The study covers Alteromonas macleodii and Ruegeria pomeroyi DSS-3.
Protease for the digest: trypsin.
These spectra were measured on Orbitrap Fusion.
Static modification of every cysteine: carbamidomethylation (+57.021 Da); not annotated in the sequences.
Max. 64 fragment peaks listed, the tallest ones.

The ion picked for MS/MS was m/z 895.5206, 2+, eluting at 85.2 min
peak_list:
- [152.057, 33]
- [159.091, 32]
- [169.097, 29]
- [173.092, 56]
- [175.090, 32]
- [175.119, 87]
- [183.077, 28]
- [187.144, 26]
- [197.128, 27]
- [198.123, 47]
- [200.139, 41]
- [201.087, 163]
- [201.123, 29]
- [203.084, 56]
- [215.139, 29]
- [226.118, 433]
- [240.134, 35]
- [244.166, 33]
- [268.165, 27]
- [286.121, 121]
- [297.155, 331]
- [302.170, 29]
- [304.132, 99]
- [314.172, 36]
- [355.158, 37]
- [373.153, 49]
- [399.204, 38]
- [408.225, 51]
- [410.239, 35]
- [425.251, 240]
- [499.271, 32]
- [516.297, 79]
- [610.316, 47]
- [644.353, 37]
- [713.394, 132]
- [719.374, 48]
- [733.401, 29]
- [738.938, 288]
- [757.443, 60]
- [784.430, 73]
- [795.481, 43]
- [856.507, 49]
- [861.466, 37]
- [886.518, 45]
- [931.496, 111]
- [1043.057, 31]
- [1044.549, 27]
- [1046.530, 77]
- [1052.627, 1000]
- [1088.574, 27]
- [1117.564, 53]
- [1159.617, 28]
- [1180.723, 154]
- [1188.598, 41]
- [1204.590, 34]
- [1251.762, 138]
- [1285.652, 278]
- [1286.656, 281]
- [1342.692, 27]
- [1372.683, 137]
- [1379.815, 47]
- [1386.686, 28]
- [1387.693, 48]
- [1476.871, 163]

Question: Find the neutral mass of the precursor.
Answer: 1789.027 Da, the result of (m/z minus 1.00728) times 2.

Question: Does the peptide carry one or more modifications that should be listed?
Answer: No.

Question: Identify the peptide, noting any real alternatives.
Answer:
* EALPQAKPVVLQPIMR	high, 99%

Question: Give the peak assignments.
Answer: 1052.627: y(9) | 226.118: int. PQ | 297.155: int. PQA | 738.938: y(13)(2+) | 425.251: int. PQAK | 201.087: b(2) | 1476.871: y(13) | 1180.723: y(10) | 1251.762: y(11) | 175.119: y(1) | 516.297: y(4) | 757.443: y(6) | 173.092: a(2) | 856.507: y(7) | 610.316: b(6) | 198.123: int. PQ-28 | 1379.815: y(12) | 886.518: precursor-18(2+) | 795.481: y(14)(2+) | 200.139: int. AK | 644.353: y(5) | 314.172: b(3) | 410.239: int. ALPQ | 499.271: y(4)-17 | 183.077: b(2)-18 | 197.128: int. PV

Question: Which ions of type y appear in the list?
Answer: y1, y4, y5, y6, y7, y9, y10, y11, y12, y13 and y14.

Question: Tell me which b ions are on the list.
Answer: b2, b3 and b6.